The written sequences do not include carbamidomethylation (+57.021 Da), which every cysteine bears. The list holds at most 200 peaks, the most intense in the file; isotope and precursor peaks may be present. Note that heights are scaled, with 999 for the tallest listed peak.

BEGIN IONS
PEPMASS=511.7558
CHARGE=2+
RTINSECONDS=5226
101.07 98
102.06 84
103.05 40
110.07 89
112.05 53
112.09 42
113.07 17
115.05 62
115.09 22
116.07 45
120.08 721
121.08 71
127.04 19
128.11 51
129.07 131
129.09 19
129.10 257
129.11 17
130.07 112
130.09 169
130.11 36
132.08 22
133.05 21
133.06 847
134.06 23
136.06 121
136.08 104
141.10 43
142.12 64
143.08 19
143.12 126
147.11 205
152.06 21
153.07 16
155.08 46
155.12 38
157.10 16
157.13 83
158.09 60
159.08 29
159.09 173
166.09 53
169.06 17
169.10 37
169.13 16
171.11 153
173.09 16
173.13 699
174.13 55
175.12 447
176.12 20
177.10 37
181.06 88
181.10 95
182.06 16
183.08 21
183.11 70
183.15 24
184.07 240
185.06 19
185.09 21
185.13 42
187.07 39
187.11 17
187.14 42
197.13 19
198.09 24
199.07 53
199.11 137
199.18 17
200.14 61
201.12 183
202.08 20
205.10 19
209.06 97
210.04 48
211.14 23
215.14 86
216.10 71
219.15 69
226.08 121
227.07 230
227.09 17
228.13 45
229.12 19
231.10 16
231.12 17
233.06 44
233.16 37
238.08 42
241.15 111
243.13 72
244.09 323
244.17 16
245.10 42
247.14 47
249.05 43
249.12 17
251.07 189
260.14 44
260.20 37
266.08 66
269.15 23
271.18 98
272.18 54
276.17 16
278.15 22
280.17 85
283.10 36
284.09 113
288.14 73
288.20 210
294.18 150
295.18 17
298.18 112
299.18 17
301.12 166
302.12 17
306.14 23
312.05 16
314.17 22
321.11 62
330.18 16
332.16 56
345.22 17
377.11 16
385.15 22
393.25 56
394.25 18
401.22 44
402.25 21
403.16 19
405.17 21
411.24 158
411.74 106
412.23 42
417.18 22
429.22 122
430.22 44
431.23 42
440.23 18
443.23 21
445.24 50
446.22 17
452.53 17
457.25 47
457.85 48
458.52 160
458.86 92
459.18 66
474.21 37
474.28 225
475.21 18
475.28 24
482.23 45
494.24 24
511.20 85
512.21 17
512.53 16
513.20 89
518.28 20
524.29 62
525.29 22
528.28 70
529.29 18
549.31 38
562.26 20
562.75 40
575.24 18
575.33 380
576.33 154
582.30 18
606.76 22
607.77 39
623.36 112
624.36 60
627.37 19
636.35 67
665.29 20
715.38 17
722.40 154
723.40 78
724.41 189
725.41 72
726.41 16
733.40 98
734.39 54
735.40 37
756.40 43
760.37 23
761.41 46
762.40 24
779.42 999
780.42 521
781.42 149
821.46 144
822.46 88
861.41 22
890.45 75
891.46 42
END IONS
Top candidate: DQGFTWIR
Reliability: confident, 99%
Calculated monoisotopic mass: 1021.4981 Da
Share of listed intensity explained: 38%
Backbone bonds with an ion: 6 of 7
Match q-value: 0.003
Species: Chlorella vulgaris
Neutral mass: 1021.497 Da
Order not fixed by the main ion series: D1-Q2
Identified fragments:
101.07  immonium Q
112.09  immonium R-NH3
120.08  immonium F
121.08  immonium F isotope
158.09  y1-NH3
159.09  immonium W
175.12  y1
176.12  y1 isotope
216.10  a2
226.08  b2-H2O
227.07  b2-NH3
227.09  b2-H2O isotope
244.09  b2
245.10  b2 isotope
271.18  y2-NH3
283.10  b3-H2O
284.09  b3-NH3
288.14  int. GFT-H2O
288.20  y2
301.12  b3
302.12  b3 isotope
306.14  int. GFT
401.22  int. TWI
445.24  y7-H2O²⁺
457.25  y3-NH3
474.28  y3
475.28  y3 isotope
575.33  y4
576.33  y4 isotope
722.40  y5
723.40  y5 isotope
761.41  y6-H2O
762.40  y6-NH3
779.42  y6
780.42  y6 isotope
781.42  y6 2nd isotope
890.45  y7-NH3
891.46  y7-NH3 isotope
Likely co-fragmented peptide: SIPTVMVFK/2 at m/z 511.29, with y1 147.11, b2 201.12, y2 294.18, b3 298.18, y3 393.25, y4 524.29, y5 623.36, y6 724.41, y7 821.46

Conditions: The origin of the sample is Chlorella vulgaris. Conditions of this sample: material: whole cells; treatment: spark discharge; extract: pellet; time: directly processed. The peptides come from proteins digested with trypsin. The measurements used Q Exactive as the mass spectrometer and HCD for fragmentation.